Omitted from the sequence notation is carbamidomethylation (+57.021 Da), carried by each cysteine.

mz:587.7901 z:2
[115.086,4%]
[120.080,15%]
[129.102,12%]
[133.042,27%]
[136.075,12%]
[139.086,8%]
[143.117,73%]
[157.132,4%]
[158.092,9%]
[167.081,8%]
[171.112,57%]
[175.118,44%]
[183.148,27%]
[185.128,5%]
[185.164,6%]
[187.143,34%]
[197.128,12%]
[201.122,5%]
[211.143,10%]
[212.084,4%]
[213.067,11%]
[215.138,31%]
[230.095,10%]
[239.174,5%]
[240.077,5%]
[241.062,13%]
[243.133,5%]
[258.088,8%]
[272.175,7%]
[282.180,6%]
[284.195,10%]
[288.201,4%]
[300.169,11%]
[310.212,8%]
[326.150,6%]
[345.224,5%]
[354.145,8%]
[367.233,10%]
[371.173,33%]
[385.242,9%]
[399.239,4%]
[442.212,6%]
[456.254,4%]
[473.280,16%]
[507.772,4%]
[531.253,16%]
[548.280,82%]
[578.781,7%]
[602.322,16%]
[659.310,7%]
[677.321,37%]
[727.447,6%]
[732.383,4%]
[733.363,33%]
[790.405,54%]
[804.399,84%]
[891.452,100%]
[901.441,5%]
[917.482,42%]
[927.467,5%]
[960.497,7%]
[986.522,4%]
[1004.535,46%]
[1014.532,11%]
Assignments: y1 = 175.118 | y2 = 288.201 | y3 = 345.224 | y4 = 473.280 | y5 = 602.322 | y6 = 733.363 | y7 = 804.399 | y8 = 917.482 | y9 = 1014.532 | y9++ = 507.772 | b2 = 258.088 | b3 = 371.173 | b4 = 442.212 | y1-NH3 = 158.092 | y4-NH3 = 456.254 | b2-H2O = 240.077 | a1 = 133.042 | a2 = 230.095 | precursor-H2O++ = 578.781 | internal PIA = 282.180
What it could be:
1) CPIAMEQGLR 99%
Modifications: only the fixed ones
Molecular formula: C48H83N15O15S2
Precursor error: +1.9 ppm
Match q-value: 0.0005
Neutral mass: 1173.566 Da

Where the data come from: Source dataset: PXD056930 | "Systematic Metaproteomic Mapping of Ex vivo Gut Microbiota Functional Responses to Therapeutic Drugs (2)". Sample conditions: organism: human gut metagenome; material: feces (ex vivo cultured gut microbiota). The proteins had been digested by trypsin. Run on Orbitrap Exploris 480, fragmented with HCD.